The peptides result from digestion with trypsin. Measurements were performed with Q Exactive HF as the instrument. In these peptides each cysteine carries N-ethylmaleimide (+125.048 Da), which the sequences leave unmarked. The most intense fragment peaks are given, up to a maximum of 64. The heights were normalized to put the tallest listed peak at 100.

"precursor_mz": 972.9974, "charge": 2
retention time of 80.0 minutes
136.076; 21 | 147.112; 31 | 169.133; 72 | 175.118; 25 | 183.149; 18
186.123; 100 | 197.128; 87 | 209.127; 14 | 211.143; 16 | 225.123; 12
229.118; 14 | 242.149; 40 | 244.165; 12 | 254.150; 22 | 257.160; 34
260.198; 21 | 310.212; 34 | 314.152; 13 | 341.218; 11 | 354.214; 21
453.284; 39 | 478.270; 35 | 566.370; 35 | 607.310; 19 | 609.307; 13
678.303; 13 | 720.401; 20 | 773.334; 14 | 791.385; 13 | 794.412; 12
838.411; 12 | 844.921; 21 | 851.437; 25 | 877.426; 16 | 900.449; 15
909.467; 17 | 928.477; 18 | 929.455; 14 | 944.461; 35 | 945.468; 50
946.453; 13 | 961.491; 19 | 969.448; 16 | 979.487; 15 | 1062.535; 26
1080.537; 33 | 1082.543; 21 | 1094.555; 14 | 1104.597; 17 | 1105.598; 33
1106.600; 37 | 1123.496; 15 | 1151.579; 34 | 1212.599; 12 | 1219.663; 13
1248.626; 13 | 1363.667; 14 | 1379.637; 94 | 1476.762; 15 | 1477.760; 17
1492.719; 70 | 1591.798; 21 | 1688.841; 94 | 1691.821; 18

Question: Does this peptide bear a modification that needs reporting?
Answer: None.

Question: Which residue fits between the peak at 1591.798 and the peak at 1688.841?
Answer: The peaks are 97.043 apart, matching proline (P) with residue mass 97.053.

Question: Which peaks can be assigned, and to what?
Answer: 147.112: y1, 260.198: y2, 478.270: y4, 607.310: y5, 720.401: y6, 851.437: y7, 979.487: y8, 1080.537: y9, 1151.579: y10, 1379.637: y11, 1492.719: y12, 1591.798: y13, 1688.841: y14, 844.921: y14^2, 257.160: b3, 354.214: b4, 453.284: b5, 566.370: b6, 794.412: b7, 1094.555: b10, 961.491: y8-H2O, 1062.535: y9-H2O, 900.449: y15-NH3^2, 928.477: y16-H2O^2, 169.133: internal PV-CO, 186.123: internal GK, 197.128: internal PV, 310.212: internal PVI, 609.307: internal PVICA

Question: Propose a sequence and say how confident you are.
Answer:
#1 AGKPVICATQMLESMIK 99%

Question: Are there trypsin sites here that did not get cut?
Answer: There are none.